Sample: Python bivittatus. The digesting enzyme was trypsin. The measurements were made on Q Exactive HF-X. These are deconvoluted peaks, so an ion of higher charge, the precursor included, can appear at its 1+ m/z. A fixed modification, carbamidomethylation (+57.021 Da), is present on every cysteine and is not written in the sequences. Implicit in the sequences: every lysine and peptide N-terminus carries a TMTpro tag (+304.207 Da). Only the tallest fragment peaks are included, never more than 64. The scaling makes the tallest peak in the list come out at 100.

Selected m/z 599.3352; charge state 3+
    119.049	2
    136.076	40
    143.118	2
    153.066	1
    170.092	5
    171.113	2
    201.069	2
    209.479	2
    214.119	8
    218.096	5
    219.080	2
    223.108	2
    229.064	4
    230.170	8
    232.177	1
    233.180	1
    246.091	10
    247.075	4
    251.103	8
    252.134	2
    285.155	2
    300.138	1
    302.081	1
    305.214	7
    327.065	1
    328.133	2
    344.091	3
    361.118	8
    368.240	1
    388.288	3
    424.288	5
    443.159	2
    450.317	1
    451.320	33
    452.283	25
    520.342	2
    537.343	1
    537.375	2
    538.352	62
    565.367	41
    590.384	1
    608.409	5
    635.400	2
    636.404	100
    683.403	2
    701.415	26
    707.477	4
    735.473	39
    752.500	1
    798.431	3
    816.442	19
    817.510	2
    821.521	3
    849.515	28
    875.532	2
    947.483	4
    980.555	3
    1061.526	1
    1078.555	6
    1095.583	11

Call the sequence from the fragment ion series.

For precursor m/z 599.3352 and charge 3+: neutral mass 1794.984 Da.

y ions in order from the C-terminus, measured from water plus a proton (19.018):
y1 451.320: +432.302 = K(+304.21)
y2 538.352: +87.032 = S
y3 701.415: +163.063 = Y
y4 816.442: +115.027 = D
y5 947.483: +131.041 = M
y6 1061.526: +114.043 = N
From the last y ion up to MH+: 734.47 = an unread stretch

b ions: N-terminus first, starting mass one proton (1.007):
b1 452.283: +451.276 = F with the terminal +304.21
b2 565.367: +113.084 = L/I
b3 636.404: +71.037 = A
b4 735.473: +99.069 = V
b5 849.515: +114.042 = N
b6 980.555: +131.040 = M
b7 1095.583: +115.028 = D
Interval from the last b ion to the full peptide (MH+ less H2O): 682.40 = an unread stretch

This spectrum was matched to FLAVNMDYSK, which has a computed mass of 1794.984 Da. Caveat: nothing in these steps tells L from I.

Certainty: 99%
Annotation: 136.08 = Y immonium, 143.12 = int(AV-CO), 171.11 = int(AV), 214.12 = int(VN), 218.10 = int(NM-CO), 219.08 = int(MD-CO), 223.11 = int(YS-CO), 246.09 = int(NM), 247.08 = int(MD), 251.10 = int(YS), 285.16 = int(AVN), 305.21 = intact tag, 361.12 = int(NMD), 424.29 = a(1)+, 451.32 = y(1)+, 452.28 = b(1)+, 520.34 = y(2)-H2O+, 537.38 = a(2)+, 538.35 = y(2)+, 565.37 = b(2)+, 608.41 = a(3)+, 636.40 = b(3)+, 683.40 = y(3)-H2O+, 701.42 = y(3)+, 707.48 = a(4)+, 735.47 = b(4)+, 798.43 = y(4)-H2O+, 816.44 = y(4)+, 821.52 = a(5)+, 849.52 = b(5)+, 947.48 = y(5)+, 980.56 = b(6)+, 1061.53 = y(6)+, 1078.56 = b(7)-NH3+, 1095.58 = b(7)+